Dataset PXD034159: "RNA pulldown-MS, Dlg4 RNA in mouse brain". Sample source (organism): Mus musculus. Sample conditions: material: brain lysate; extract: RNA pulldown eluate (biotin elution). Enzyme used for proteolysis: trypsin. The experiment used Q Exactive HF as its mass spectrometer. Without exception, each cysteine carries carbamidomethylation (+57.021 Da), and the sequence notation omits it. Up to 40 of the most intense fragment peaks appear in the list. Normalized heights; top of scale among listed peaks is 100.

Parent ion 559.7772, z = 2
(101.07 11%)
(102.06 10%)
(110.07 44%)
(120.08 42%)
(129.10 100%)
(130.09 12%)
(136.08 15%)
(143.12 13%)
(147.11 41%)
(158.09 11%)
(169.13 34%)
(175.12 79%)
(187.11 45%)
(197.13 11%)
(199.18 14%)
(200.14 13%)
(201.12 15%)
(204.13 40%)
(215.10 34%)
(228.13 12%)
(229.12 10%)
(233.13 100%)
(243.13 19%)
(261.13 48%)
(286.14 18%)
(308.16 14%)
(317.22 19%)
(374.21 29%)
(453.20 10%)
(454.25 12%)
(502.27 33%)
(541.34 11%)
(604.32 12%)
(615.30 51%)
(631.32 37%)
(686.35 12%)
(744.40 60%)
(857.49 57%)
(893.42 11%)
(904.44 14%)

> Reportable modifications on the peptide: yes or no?
No, none.

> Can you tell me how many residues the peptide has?
Peptide length = 10 residues.

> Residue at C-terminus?
Arginine (R)

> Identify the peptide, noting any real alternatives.
DVAFAPEVDR - secure, 99%

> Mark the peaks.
{"102.06": "imm. E", "120.08": "imm. F", "158.09": "y1-NH3", "175.12": "y1", "187.11": "a2", "215.10": "b2", "286.14": "b3", "308.16": "y5²⁺", "502.27": "y9²⁺", "615.30": "y5", "686.35": "y6", "904.44": "y8"}

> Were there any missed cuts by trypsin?
No, none.

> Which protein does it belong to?
Nesprin-1 (Syne1, Q6ZWR6), residues 2047 to 2056.